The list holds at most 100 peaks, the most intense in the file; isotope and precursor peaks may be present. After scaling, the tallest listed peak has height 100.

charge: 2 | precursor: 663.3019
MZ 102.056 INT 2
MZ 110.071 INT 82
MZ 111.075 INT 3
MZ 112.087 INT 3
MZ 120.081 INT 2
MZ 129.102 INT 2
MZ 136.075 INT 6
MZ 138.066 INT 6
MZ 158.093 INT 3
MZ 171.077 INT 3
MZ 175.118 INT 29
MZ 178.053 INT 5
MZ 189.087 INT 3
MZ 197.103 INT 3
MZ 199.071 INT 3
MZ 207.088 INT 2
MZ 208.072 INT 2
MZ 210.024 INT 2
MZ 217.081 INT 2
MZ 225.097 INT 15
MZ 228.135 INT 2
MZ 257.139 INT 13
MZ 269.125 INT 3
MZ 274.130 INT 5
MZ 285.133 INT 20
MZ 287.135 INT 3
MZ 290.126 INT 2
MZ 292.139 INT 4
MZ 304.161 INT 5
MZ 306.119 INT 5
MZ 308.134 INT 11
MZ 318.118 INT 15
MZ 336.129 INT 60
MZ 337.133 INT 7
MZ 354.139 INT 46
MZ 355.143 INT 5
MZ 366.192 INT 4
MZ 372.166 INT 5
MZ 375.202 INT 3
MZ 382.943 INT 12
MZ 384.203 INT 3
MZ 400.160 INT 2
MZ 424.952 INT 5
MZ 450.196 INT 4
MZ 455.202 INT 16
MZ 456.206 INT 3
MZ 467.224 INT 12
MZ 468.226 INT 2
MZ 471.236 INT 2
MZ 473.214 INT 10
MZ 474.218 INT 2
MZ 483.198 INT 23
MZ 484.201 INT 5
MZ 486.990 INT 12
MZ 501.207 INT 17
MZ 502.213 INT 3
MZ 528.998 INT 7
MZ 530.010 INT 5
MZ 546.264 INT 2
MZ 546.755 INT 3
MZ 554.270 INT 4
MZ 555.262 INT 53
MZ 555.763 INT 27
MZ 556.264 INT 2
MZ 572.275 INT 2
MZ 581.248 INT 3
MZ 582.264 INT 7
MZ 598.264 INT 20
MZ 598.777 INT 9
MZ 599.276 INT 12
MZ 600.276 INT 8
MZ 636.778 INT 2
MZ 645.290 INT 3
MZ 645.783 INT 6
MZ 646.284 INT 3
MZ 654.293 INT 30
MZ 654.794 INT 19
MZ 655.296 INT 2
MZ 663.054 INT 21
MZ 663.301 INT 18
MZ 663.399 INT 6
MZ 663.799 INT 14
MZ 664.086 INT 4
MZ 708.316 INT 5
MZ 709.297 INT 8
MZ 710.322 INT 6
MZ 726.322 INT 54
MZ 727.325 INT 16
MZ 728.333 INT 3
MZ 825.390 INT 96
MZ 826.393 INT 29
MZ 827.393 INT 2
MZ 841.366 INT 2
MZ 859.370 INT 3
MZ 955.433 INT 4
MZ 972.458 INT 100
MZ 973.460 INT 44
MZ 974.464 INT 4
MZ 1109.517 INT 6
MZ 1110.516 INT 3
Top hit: ESHFVQMYER (confidence 99%)
Formula: C58H84N16O18S
Calculated monoisotopic mass: 1324.5870 Da
Mass error: +1.7 ppm
Cleavages seen: 9 of 9
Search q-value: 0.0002
Peak labels:
102.056 a(1)
110.071 H immonium
111.075 H immonium isotope
112.087 R-17 immonium
120.081 F immonium
136.075 Y immonium
158.093 y(1)-17
175.118 y(1)
189.087 a(2)
197.103 internal SH-28
199.071 b(2)-18
207.088 internal SH-18
217.081 b(2)
225.097 internal SH
228.135 internal VQ
257.139 internal HF-28
285.133 internal HF
287.135 y(2)-17
304.161 y(2)
336.129 b(3)-18
337.133 b(3)-18 isotope
354.139 b(3)
355.143 b(3) isotope
372.166 internal SHF
375.202 internal FVQ
384.203 internal HFV
450.196 y(3)-17
467.224 y(3)
468.226 y(3) isotope
471.236 internal SHFV
473.214 a(4)
474.218 a(4) isotope
483.198 b(4)-18
484.201 b(4)-18 isotope
501.207 b(4)
502.213 b(4) isotope
555.262 y(8)(2+)
555.763 y(8)(2+) isotope
556.264 y(8)(2+) 2nd isotope
582.264 b(5)-18
598.264 y(4)
598.777 y(9)(2+)
599.276 y(9)(2+) isotope
654.293 precursor-18(2+)
654.794 precursor-18(2+) isotope
655.296 precursor-18(2+) 2nd isotope
663.301 precursor(2+)
663.799 precursor(2+) isotope
708.316 y(5)-18
709.297 y(5)-17
710.322 b(6)-18
726.322 y(5)
727.325 y(5) isotope
728.333 y(5) 2nd isotope
825.390 y(6)
826.393 y(6) isotope
827.393 y(6) 2nd isotope
841.366 b(7)-18
859.370 b(7)
955.433 y(7)-17
972.458 y(7)
973.460 y(7) isotope
974.464 y(7) 2nd isotope
1109.517 y(8)
1110.516 y(8) isotope

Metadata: The origin of the sample is Arabidopsis thaliana. Enzyme used for proteolysis: trypsin. Mass spectrometer used: Q Exactive.